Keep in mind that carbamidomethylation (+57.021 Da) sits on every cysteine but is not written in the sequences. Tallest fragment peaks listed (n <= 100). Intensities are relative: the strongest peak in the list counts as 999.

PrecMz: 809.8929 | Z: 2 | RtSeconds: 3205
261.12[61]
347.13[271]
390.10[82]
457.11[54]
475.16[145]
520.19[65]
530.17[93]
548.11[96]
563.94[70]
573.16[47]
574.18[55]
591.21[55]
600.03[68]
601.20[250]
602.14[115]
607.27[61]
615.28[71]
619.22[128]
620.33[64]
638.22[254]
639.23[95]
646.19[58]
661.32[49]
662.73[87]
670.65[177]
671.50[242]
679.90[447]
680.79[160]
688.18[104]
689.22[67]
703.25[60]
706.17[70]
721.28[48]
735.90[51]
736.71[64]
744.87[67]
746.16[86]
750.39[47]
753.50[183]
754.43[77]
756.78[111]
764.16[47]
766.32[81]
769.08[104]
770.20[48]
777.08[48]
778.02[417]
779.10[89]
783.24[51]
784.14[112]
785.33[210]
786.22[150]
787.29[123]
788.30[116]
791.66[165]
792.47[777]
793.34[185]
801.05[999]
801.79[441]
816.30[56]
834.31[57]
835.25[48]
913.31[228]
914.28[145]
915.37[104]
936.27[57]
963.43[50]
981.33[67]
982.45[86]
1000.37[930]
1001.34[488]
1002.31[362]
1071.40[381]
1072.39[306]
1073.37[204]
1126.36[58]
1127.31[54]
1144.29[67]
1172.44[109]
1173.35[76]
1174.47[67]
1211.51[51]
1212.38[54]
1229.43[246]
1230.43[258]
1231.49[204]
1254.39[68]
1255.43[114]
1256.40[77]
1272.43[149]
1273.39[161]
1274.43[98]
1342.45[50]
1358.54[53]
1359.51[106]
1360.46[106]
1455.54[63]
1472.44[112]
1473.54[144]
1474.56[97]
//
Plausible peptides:
1. LFEGTASQM[Oxidation]YQSLK, probability 99%
Modified residues: oxidation on M9; Elemental formula: C71H111N17O24S; Precursor error: +0.2 ppm; Matched intensity: 57%; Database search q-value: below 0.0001; Taxon: Escherichia coli; Order not shown by the fragments: none
Fragment assignments: p-H2O 2+ 801.05, y8 1000.37, y8 M+1 1001.34, y12 2+ 679.90, p-NH3 2+ 801.79, y9 1071.40, y9 M+1 1072.39, y3 347.13, y5 638.22, b6-H2O 601.20, y11 1229.43, y7 913.31, y6 785.33, y13 2+ 753.50, b11 1272.43, y4 475.16, y7 M+1 914.28, b6 619.22, b6-H2O M+1 602.14, b11-NH3 1255.43, b13 1472.44, y10 1172.44, b12 M+1 1360.46, b12 1359.51, b7-H2O 688.18, b5 548.11, y5 M+1 639.23, b5-H2O 530.17, b3 390.10, b11-NH3 M+1 1256.40, y10 M+1 1173.35, y11 2+ 615.28, b7 706.17, b11-H2O 1254.39, b9 981.33, b10 1144.29, a5 520.19, b13-NH3 1455.54, b2 261.12, b10-H2O 1126.36, b8 834.31, b8-H2O 816.30, a6 591.21, y11-NH3 1212.38, y12 1358.54, y11-H2O 1211.51, b12-NH3 1342.45, b9-H2O 963.43

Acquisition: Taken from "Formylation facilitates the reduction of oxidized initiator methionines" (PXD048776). Origin (species): Escherichia coli. Recorded for this sample: method: C18 nanoLC, Orbitrap Fusion Lumos, positive mode, DDA CID. Enzyme used for proteolysis: trypsin. Fragmentation was carried out by CID. Fragment m/z values are accurate only to about 0.5.